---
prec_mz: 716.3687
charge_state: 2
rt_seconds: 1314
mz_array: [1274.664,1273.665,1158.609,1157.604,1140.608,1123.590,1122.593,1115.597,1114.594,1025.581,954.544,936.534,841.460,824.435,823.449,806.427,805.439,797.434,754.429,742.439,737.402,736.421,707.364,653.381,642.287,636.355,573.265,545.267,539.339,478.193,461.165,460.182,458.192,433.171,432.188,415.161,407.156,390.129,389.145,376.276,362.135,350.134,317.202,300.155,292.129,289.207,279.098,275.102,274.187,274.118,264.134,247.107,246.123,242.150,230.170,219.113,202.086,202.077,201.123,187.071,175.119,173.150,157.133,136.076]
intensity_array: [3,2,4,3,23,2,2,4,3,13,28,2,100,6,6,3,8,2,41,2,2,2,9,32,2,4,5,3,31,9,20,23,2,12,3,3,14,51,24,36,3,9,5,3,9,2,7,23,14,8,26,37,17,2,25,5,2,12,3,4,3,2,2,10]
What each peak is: 376.276 y1+; 539.339 y2+; 653.381 y3+; 754.429 y4+; 841.460 y5+; 954.544 y6+; 1025.581 y7+; 1140.608 y8+; 292.129 b2+; 407.156 b3+; 478.193 b4+; 636.355 y3-NH3+; 736.421 y4-H2O+; 737.402 y4-NH3+; 823.449 y5-H2O+; 824.435 y5-NH3+; 936.534 y6-H2O+; 1122.593 y8-H2O+; 1123.590 y8-NH3+; 274.118 b2-H2O+; 275.102 b2-NH3+; 389.145 b3-H2O+; 390.129 b3-NH3+; 460.182 b4-H2O+; 461.165 b4-NH3+; 573.265 b5-H2O+; 264.134 a2+; 707.364 parent-H2O++; 187.071 internal DA; 201.123 internal LS; 279.098 internal YD; 300.155 internal DAL; 350.134 internal YDA; 136.076 imm(Y); 230.170 cleaved tag
Call: QYDALSTNYK(+229.16)
Match probability: 99%
Modifications: a TMT 6/10/11-plex tag on K10
Molecular formula: C61[13C]4H99N14[15N]O21
Intensity explained: 79%
Cleavages seen: 8 of 9
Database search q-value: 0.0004
Measured neutral mass: 1430.723 Da
Residues whose order the peaks leave open: Q1-Y2

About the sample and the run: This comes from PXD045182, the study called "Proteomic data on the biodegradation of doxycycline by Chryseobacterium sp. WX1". Species of origin: Chryseobacterium sp. P567. Sample details: strain: WX1; material: cells; time: 24 h; medium: doxycycline degradation medium. Proteins were digested with trypsin. Tandem mass spectra were obtained on Orbitrap Exploris 480 by means of HCD fragmentation.